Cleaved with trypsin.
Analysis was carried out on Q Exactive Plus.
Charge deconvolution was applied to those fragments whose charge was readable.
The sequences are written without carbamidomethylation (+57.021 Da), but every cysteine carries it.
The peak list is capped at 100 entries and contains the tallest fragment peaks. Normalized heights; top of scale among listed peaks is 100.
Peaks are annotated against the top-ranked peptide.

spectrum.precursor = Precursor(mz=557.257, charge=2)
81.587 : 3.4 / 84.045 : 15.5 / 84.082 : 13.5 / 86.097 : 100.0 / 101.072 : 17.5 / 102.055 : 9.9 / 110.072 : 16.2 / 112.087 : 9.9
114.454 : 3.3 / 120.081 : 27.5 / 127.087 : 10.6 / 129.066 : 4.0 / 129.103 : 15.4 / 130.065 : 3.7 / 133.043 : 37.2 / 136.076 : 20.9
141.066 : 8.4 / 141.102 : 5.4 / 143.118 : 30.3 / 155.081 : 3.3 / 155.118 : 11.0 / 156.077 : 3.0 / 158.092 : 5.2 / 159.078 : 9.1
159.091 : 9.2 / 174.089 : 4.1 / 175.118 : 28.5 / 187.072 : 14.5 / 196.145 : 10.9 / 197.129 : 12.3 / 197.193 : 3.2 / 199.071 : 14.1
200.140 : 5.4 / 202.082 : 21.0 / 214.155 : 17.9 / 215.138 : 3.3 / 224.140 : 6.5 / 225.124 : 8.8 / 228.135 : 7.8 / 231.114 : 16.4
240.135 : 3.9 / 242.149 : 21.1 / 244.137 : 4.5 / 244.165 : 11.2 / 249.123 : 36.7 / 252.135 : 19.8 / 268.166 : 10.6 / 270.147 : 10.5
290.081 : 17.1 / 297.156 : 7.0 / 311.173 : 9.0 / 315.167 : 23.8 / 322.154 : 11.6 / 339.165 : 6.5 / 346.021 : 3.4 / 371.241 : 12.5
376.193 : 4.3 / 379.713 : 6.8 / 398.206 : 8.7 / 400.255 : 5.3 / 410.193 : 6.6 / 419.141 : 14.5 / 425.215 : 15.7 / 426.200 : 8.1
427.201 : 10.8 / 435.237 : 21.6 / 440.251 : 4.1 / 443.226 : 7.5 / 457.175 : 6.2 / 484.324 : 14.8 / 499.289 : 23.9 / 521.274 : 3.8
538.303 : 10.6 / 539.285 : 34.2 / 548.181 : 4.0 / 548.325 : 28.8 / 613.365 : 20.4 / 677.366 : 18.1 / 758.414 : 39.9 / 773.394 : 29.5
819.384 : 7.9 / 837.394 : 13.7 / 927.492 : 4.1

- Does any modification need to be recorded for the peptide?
  Yes. Present: oxidation on M7.

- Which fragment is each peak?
  175.118 -> y1, 322.154 -> y2, 435.237 -> y3, 548.325 -> y4, 677.366 -> y5, 837.394 -> y6, 158.092 -> y1-NH3, 371.241 -> y3-CH4SO, 484.324 -> y4-CH4SO, 613.365 -> y5-CH4SO, 773.394 -> y6-CH4SO, 819.384 -> y6-H2O, 410.193 -> y6-H2O(2+), 419.141 -> b3-H2O, 548.181 -> b4-H2O, 102.055 -> a1, 249.123 -> a2, 84.045 -> imm. E-H2O, 86.097 -> imm. L/I, 112.087 -> imm. R-NH3, 120.081 -> imm. F, 133.043 -> imm. C(cam)

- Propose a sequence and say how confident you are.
  EFCELIM(ox)R (confident)

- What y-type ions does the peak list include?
  y1, y2, y3, y4, y5 and y6.

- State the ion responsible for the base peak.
  mz=86.097; ion=imm. L/I; description=the immonium ion of leucine or isoleucine